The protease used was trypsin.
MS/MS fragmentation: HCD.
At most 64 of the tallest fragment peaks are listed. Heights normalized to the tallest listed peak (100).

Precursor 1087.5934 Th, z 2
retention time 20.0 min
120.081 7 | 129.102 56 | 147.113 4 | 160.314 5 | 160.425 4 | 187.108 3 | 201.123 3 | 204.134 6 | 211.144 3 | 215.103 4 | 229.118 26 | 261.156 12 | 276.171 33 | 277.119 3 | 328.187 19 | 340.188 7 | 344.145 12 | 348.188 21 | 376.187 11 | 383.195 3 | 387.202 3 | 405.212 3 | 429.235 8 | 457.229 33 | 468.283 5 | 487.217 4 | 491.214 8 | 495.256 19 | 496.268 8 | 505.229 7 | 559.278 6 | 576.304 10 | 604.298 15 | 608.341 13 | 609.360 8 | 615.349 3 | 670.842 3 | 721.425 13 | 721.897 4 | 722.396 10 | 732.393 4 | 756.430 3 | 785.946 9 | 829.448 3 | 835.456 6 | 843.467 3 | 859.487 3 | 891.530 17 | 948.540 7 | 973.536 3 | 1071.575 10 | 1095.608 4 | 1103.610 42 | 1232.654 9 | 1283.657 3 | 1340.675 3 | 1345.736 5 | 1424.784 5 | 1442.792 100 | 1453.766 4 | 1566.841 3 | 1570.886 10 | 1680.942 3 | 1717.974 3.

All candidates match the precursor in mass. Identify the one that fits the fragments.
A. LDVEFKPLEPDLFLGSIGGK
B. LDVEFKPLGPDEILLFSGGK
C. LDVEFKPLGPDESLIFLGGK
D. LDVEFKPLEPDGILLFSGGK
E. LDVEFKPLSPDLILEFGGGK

Candidate D.

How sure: almost certain
Ion assignments:
120.081: immonium F
129.102: y1-18
147.113: y1
187.108: y2-17
201.123: a2
204.134: y2
211.144: internal PL
215.103: internal DV
229.118: b2
261.156: y3
276.171: internal FK
277.119: internal EF
328.187: b3
340.188: internal PLE
344.145: internal DVE
348.188: y4
376.187: internal VEF
383.195: internal PDGI
387.202: internal EFK-18
405.212: internal EFK
429.235: a4
457.229: b4
468.283: internal KPLE
491.214: internal DVEF
495.256: y5
576.304: b10-17^2+
604.298: b5
608.341: y6
609.360: internal PDGILL
670.842: b12^2+
721.425: y7
721.897: y14^2+
732.393: b6
785.946: y15^2+
829.448: b7
859.487: y16^2+
891.530: y9
973.536: y18^2+
1071.575: b9
1103.610: y11
1232.654: y12
1283.657: b11
1340.675: b12
1345.736: y13
1424.784: y14-18
1442.792: y14
1453.766: b13
1566.841: b14
1570.886: y15